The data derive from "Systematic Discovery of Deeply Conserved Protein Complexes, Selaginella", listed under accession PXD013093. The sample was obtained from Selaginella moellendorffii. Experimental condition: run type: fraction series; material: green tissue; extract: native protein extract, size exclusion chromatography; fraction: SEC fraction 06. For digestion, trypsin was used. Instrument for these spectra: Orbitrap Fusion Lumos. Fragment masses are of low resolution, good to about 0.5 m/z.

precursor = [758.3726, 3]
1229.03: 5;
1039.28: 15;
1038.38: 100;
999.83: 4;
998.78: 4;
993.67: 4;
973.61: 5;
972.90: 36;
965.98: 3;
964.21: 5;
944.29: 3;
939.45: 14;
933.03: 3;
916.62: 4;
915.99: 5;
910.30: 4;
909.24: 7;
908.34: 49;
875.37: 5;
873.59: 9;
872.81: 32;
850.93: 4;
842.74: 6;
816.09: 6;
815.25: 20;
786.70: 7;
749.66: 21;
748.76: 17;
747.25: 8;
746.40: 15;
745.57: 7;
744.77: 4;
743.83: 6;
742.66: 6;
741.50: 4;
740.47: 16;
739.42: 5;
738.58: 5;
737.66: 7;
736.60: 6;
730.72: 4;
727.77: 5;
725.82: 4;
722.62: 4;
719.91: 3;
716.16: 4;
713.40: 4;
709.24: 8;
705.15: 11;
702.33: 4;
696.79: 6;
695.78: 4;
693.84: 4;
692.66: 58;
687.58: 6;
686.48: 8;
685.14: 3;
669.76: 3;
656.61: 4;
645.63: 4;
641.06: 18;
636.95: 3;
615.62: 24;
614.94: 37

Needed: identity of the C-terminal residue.
Arginine, i.e. R.

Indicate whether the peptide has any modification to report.
The answer is no.

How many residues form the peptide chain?
20 amino acid residues.

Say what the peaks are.
1038.38 y18++; 692.66 y18+++; 908.34 y16++; 972.90 y17++; 872.81 y15++; 815.25 y14++; 641.06 y11++; 705.15 y12++; 686.48 y18-H2O+++; 702.33 b7

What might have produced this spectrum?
{"VVMEADGYQPHLIAPEQGYR": "99%"}

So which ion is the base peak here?
The identity of the m/z 1038.38 peak is y18++: the last 18 residues (MEADGYQPHLIAPEQGYR), charge 2+.